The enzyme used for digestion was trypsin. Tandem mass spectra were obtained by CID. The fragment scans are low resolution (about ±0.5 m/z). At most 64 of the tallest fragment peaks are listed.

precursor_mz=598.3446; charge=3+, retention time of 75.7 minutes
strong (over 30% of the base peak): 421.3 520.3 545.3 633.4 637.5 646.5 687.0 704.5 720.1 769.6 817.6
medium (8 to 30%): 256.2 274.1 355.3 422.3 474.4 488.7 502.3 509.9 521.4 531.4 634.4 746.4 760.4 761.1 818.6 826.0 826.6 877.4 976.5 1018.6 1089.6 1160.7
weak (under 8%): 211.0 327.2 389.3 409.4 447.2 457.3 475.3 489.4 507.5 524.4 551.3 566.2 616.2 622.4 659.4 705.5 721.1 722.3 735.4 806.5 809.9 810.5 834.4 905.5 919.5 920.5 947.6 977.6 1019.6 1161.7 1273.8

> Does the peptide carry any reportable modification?
Yes, it bears oxidation on M7.

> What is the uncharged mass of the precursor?
From (m/z − 1.00728) × 3 we get 1792.012 Da.

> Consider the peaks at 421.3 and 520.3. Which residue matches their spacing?
gap=99.0; residue=valine (V); residue mass=99.1

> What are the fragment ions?
274.1 = y2 +VR; 421.3 = y3 +F; 520.3 = y4 +V; 633.4 = y5 +L; 704.5 = y6 +A; 817.6 = y7 +L; 409.4 = y7++; 524.4 = y9++ +MV; 646.5 = y11++ +PM(ox); 720.1 = y12++ +F; 769.6 = y13++ +V; 826.0 = y14++ +I; 256.2 = b3 +AAI; 355.3 = b4 +V; 502.3 = b5 +F; 746.4 = b7 +PM(ox); 877.4 = b8 +M; 976.5 = b9 +V; 488.7 = b9++; 1089.6 = b10 +L; 545.3 = b10++; 1160.7 = b11 +A; 1273.8 = b12 +L; 637.5 = b12++; 687.0 = b13++ +V; 760.4 = b14++ +F; 809.9 = b15++ +V; 327.2 = a4; 422.3 = y3 13C; 521.4 = y4 13C; 634.4 = y5 13C; 705.5 = y6 13C; 818.6 = y7 13C; 977.6 = b9 13C; 1161.7 = b11 13C

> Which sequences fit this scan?
AAIVFPM(ox)MVLALVFVR [highly likely]

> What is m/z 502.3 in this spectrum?
m/z 502.3 is identified as b5, representing the first 5 residues (AAIVF), charge 1+.

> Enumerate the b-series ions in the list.
b3, b4, b5, b7, b8, b9, b10, b11, b12, b13, b14 and b15.